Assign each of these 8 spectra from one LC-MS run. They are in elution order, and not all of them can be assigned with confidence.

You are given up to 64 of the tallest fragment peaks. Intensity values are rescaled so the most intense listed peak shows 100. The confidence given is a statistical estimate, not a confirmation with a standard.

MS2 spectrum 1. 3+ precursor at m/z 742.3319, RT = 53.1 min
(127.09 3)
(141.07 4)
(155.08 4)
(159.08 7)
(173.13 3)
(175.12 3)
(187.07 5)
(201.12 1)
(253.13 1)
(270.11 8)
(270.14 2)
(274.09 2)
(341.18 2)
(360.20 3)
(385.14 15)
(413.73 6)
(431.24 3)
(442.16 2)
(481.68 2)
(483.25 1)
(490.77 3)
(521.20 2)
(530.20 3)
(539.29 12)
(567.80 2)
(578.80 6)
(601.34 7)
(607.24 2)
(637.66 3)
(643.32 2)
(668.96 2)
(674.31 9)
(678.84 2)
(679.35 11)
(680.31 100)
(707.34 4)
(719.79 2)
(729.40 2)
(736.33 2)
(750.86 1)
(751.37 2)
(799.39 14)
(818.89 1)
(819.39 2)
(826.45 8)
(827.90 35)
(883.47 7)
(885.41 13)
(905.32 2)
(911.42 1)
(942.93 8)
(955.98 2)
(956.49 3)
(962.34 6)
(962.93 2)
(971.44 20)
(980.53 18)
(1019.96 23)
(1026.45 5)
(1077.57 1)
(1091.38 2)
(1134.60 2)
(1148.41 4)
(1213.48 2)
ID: GEPGDDGPSGAEGPPGPQGLAGQR plus a sodium ion in place of a proton (+21.982 Da), site not determined
Reliability: very likely, 90%
Runners-up: -
Explained peaks:
int. PG-CO	127.09
int. PG	155.08
a_2	159.08
y_1	175.12
b_2	187.07
int. PGD	270.11
y_3	360.20
int. PGDD	385.14
y_8²⁺	413.73
y_4	431.24
int. PGDDG	442.16
y_10²⁺	490.77
int. PSGAE[+21.9819]G	521.20
y_11²⁺	539.29
y_12²⁺	567.80
y_6	601.34
y_13²⁺	643.32
y_14²⁺	678.84
y_22³⁺	680.31
y_15²⁺	707.34
y_7	729.40
precursor-H2O³⁺	736.33
y_16²⁺	750.86
y_16²⁺ iso1	751.37
y_17²⁺	799.39
y_18-H2O²⁺	818.89
y_18-NH3²⁺	819.39
y_8	826.45
y_18²⁺	827.90
y_9	883.47
y_19²⁺	885.41
y_20²⁺	942.93
y_21-NH3²⁺	962.93
y_21²⁺	971.44
y_10	980.53
y_22²⁺	1019.96
y_11	1077.57
b_12	1091.38
y_12	1134.60
b_13	1148.41

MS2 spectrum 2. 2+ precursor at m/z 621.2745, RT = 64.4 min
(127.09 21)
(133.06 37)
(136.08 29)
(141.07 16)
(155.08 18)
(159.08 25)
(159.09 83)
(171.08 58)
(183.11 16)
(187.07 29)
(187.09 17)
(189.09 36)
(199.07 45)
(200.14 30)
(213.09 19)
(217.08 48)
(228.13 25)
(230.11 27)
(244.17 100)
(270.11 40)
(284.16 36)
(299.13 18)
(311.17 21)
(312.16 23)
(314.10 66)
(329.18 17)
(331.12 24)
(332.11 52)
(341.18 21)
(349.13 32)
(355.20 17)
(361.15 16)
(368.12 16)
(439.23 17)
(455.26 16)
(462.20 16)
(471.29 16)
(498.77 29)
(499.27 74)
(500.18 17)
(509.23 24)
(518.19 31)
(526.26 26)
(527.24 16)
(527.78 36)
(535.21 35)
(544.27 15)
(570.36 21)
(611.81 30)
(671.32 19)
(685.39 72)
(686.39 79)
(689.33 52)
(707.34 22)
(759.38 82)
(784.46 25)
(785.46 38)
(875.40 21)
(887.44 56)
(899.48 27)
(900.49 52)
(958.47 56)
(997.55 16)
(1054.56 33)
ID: QVTQSYWDTN
Reliability: near certain, 99%
Runners-up: -
Elemental formula: C54H76N14O20
Intensity explained: 31%
Bond coverage: 6 of 9
Specificity: one end was not made by the enzyme
Explained peaks:
y_1	133.06
Imm-Y	136.08
Imm-W	159.09
a_2	200.14
y_2-NH3	217.08
b_2	228.13
b_3-H2O	311.17
b_3-NH3	312.16
b_3	329.18
y_3-H2O	331.12
y_3-NH3	332.11
y_3	349.13
b_4-H2O	439.23
y_4-NH3	518.19
b_5-H2O	526.26
b_5-NH3	527.24
y_4	535.21
b_5	544.27
b_6-H2O	689.33
b_6	707.34
b_7-H2O	875.40

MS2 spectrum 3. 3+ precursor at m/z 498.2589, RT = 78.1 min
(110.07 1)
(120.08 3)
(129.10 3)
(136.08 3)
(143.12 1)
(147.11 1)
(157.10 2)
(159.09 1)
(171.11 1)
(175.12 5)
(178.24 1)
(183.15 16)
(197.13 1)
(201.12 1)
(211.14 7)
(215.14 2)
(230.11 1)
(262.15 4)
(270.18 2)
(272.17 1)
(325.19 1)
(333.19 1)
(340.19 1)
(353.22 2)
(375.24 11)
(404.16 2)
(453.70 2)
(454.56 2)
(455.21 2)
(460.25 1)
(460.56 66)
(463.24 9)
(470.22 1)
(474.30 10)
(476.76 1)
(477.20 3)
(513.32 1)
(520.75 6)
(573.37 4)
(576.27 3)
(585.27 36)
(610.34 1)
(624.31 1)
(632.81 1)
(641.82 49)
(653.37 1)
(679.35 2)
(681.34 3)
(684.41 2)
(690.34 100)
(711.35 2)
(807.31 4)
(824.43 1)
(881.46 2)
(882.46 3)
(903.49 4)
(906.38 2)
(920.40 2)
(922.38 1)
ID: IPIEDGSGEVVLSR + a sodium ion in place of a proton (+21.982 Da) (site open)
Reliability: very likely, 90%
Runners-up: -
Explained peaks:
y_1	175.12
a_2	183.15
int. LS	201.12
b_2	211.14
y_2	262.15
int. PIE	340.19
y_3	375.24
int. PIED	455.21
y_13³⁺	460.56
y_9²⁺	463.24
y_4	474.30
y_10²⁺	520.75
y_5	573.37
y_11-H2O²⁺	576.27
y_11²⁺	585.27
y_12-H2O²⁺	632.81
y_12²⁺	641.82
y_13-H2O²⁺	681.34
y_13²⁺	690.34
b_9	920.40

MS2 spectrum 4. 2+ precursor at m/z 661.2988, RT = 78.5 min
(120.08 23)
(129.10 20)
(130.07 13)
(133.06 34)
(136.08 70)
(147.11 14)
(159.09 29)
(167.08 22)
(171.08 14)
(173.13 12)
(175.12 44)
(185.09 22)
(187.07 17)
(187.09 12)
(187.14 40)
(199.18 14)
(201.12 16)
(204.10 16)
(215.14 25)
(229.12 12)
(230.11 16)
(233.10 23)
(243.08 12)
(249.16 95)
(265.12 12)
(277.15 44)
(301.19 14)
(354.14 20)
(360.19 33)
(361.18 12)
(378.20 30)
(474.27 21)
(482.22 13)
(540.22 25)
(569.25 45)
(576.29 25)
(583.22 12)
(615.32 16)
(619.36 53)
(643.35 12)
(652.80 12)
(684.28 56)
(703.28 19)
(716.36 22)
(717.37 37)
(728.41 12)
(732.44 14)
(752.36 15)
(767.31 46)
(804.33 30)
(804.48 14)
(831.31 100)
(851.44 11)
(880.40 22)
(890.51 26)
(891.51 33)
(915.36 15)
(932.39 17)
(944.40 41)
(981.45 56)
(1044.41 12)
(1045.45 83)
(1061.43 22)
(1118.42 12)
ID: LYTIM[+15.9949]N[+0.9840]SFC[+57.0215]R
Reliability: near certain, 99%
Runners-up: -
Elemental formula: C57H88N14O18S2
Intensity explained: 46%
Bond coverage: 7 of 9
Explained peaks:
Imm-F	120.08
Imm-Y	136.08
y_1	175.12
a_2	249.16
b_2	277.15
b_3-H2O	360.19
b_3	378.20
y_3	482.22
y_4	569.25
y_5	684.28
y_6-CH4SO	767.31
y_6	831.31
y_7-CH4SO	880.40
y_7	944.40
y_8-CH4SO	981.45
y_8	1045.45

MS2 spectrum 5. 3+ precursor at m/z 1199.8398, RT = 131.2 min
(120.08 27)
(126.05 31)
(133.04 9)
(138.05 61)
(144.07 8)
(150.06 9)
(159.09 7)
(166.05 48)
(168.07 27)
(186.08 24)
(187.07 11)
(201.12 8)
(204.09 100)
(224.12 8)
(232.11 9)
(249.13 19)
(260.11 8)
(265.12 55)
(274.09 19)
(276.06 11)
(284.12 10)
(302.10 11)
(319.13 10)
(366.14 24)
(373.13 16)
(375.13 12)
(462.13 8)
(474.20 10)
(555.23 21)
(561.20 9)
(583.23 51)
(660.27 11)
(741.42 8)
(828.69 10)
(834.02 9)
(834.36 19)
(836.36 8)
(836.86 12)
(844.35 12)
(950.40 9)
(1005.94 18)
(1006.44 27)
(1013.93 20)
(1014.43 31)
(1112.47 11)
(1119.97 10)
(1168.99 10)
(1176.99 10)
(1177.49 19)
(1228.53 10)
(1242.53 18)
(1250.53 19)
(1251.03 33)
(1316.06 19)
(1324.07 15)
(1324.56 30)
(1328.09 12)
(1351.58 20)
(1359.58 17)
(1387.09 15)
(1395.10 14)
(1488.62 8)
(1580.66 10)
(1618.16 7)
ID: WSDGHPMQFENWRPNQPDNFFAAGEDC[+57.0215]VVM[+15.9949]
Reliability: likely, 80%
Runners-up: -
Explained peaks:
Imm-F	120.08
Imm-C(cam)	133.04
Imm-W	159.09
y_1	166.05
y_2-CH4SO	201.12
y_2	265.12
int. GED	302.10
int. AGED	373.13
int. DC[+57.0215]V	375.13
int. GEDC[+57.0215]	462.13
int. PDNF	474.20
a_5	555.23
b_5	583.23
b_13²⁺	836.36
b_13²⁺ iso1	836.86
b_16²⁺	1005.94
b_16²⁺ iso1	1006.44
b_19²⁺	1168.99
b_20²⁺	1242.53
b_21²⁺	1316.06
b_22²⁺	1351.58
b_23²⁺	1387.09

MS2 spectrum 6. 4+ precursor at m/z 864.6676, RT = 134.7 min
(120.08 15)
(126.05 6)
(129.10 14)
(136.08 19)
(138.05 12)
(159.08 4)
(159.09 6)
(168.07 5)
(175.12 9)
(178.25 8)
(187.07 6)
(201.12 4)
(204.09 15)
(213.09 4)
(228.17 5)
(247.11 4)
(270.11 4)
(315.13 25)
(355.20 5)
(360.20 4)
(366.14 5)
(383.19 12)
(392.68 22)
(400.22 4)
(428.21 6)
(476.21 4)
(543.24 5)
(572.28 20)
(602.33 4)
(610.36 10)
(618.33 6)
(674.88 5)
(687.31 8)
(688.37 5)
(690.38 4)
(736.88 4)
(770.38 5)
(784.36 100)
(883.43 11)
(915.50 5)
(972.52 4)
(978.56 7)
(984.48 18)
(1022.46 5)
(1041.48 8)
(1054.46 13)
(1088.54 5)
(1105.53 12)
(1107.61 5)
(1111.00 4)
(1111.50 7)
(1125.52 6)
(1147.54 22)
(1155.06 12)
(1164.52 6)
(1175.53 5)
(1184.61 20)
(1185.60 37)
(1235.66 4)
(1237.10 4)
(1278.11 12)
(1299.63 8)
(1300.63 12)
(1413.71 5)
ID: KVPDGLPSALEQLYM[+15.9949]EH[+57.0215]NNVYTVPDSYFR
Reliability: likely, 65%
Runners-up: KVPDGLPSALEQLYM[+15.9949]E[+57.0215]HNNVYTVPDSYFR, long shot, 10%
The peaks do not settle the modification site.
Explained peaks, taking the likeliest candidate:
Imm-F	120.08
Imm-Y	136.08
int. SA	159.08
y_1	175.12
int. TV	201.12
int. PD	213.09
b_2	228.17
int. PDG	270.11
int. GLPS	355.20
int. PDGL	383.19
y_6²⁺	392.68
y_4	572.28
b_6	610.36
b_12²⁺	618.33
b_13²⁺	674.88
y_5	687.31
b_7-NH3	690.38
b_20³⁺	770.38
y_6	784.36
y_7	883.43
b_10	978.56
y_8	984.48
y_16-CH4SO²⁺	1022.46
y_16²⁺	1054.46
b_19²⁺	1105.53
b_11	1107.61
y_17²⁺	1111.00
y_17²⁺ iso1	1111.50
y_9	1147.54
b_20²⁺	1155.06
b_12	1235.66
b_22-H2O²⁺	1278.11

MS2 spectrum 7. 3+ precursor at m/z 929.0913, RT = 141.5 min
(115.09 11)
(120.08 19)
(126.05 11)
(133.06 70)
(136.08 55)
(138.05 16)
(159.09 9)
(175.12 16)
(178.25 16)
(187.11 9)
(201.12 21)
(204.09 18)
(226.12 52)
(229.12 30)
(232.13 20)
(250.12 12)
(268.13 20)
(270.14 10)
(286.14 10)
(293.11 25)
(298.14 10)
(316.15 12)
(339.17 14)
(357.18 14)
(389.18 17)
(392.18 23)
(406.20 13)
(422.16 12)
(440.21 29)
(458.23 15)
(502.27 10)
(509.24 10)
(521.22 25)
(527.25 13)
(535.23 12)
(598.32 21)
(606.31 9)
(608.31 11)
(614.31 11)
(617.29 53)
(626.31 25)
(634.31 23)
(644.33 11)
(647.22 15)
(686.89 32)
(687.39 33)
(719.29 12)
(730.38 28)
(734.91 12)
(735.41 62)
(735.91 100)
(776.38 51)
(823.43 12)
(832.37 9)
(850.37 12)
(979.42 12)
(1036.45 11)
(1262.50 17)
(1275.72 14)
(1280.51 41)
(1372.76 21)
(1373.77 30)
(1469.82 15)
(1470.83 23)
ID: VEYELSEEGDEPQYLDLPSTATSVN
Reliability: very likely, 90%
Runners-up: -
Elemental formula: C120H181N27O49
Intensity explained: 44%
Bond coverage: 11 of 24
Specificity: one end was not made by the enzyme
Explained peaks:
y_1	133.06
Imm-Y	136.08
a_2	201.12
b_2	229.12
y_2	232.13
int. PST-H2O	268.13
int. PST	286.14
int. PSTA	357.18
int. PQY	389.18
b_3	392.18
int. YEL	406.20
int. EYE	422.16
int. PSTAT	458.23
int. PQYL	502.27
b_4	521.22
a_5	606.31
int. PQYLD	617.29
b_5	634.31
int. PQYLDL	730.38
y_8	776.38
b_7-H2O	832.37
b_7	850.37
b_8	979.42
b_9	1036.45
b_11-H2O	1262.50
b_11	1280.51

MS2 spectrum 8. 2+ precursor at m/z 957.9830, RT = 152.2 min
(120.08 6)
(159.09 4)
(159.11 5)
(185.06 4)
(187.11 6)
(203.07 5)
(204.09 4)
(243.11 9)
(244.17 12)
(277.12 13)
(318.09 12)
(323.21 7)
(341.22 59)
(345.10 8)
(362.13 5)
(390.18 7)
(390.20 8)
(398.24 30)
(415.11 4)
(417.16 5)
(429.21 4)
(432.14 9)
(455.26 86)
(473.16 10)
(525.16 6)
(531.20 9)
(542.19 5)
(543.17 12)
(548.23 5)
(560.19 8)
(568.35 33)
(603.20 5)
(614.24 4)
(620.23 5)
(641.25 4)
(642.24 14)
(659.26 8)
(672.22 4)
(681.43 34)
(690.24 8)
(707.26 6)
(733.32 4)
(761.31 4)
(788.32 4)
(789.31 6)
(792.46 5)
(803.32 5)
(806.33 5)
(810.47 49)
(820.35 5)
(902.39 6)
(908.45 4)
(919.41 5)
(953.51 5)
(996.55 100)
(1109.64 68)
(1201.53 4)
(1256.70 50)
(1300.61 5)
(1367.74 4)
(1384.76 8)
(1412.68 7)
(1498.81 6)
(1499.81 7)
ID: VSN[+0.9840]DNQFLWELIGGPPK
Reliability: very likely, 95%
Runners-up: -
Elemental formula: C88H131N21O27
Intensity explained: 83%
Bond coverage: 14 of 16
Explained peaks:
Imm-F	120.08
Imm-W	159.09
a_2	159.11
int. SN[+0.9840]-H2O	185.06
b_2	187.11
int. SN[+0.9840]	203.07
int. NQ	243.11
y_2	244.17
int. SN[+0.9840]D	318.09
y_3-H2O	323.21
y_3	341.22
int. N[+0.9840]DN	345.10
int. NQF	390.18
y_4	398.24
b_4	417.16
int. LWE	429.21
int. SN[+0.9840]DN	432.14
y_5	455.26
int. N[+0.9840]DNQ	473.16
b_5	531.20
y_6	568.35
b_6-H2O	641.25
b_6-NH3	642.24
b_6	659.26
y_7	681.43
b_7-H2O	788.32
b_7-NH3	789.31
y_8-H2O	792.46
b_7	806.33
y_8	810.47
b_8-NH3	902.39
y_16²⁺	908.45
b_8	919.41
y_9	996.55
y_10	1109.64
y_11	1256.70
y_12-NH3	1367.74
y_12	1384.76
y_13	1498.81
y_13 iso1	1499.81

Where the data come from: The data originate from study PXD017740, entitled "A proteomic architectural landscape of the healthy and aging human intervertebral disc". Material from Homo sapiens was analysed. The sample: material: intervertebral disc; extract: 4M guanidine hydrochloride extract, tryptic peptides; fraction: high pH reversed-phase fraction 2. The digestion used trypsin. Note that the data were acquired on Orbitrap Fusion Lumos with HCD fragmentation.